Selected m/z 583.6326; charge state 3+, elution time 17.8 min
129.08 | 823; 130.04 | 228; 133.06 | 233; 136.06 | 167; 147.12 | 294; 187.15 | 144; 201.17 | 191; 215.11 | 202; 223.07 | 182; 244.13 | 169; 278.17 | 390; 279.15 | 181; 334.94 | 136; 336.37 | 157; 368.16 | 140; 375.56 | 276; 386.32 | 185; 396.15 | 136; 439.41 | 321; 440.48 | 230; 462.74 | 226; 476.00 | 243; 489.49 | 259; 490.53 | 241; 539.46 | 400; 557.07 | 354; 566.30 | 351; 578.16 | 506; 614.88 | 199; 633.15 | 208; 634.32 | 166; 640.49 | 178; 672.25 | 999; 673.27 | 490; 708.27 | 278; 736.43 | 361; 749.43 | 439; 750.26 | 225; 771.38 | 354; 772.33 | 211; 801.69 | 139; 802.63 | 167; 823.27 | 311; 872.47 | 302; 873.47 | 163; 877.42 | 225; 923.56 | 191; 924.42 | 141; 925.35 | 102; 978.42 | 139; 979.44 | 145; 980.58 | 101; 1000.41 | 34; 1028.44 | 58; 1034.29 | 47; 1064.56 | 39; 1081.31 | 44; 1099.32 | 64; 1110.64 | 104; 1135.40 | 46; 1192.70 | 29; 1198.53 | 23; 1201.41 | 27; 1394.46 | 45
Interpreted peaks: 147.12 (y1 +K); 278.17 (y2 +M); 634.32 (y5 +INE); 749.43 (y6 +D); 877.42 (y7 +K); 439.41 (y7²⁺); 978.42 (y8 +T); 539.46 (y9²⁺ +V); 1192.70 (y10 +D); 136.06 (b2²⁺ +LR); 215.11 (b4²⁺ +GT); 771.38 (b7 +EDV); 386.32 (b7²⁺); 872.47 (b8 +T); 1000.41 (b9 +K); 614.88 (b11²⁺ +DI); 736.43 (b13²⁺ +NE); 129.08 (y1-H2O); 672.25 (b6 or b12²⁺); 750.26 (y6 13C); 772.33 (b7 13C); 873.47 (b8 13C)
Peptide: LRGTEDVTKDINEMK
Estimated confidence: secure
Other possibilities: nothing close
Modifications: none
Calculated mass: 1747.8774 Da
Explained intensity: 47%
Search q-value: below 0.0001
Source protein: Solute carrier family 2, facilitated glucose transporter member 2 (Slc2a2, P14246)
Protein's organism: Mus musculus
Observed mass: 1747.876 Da

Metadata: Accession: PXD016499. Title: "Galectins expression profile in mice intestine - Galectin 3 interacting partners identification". The sample was obtained from Mus musculus. Experimental condition: strain: C57BL/6; material: jejunum enterocytes. The digestion used trypsin. Fragmentation type: HCD. Expect fragment mass errors of up to 0.5 m/z.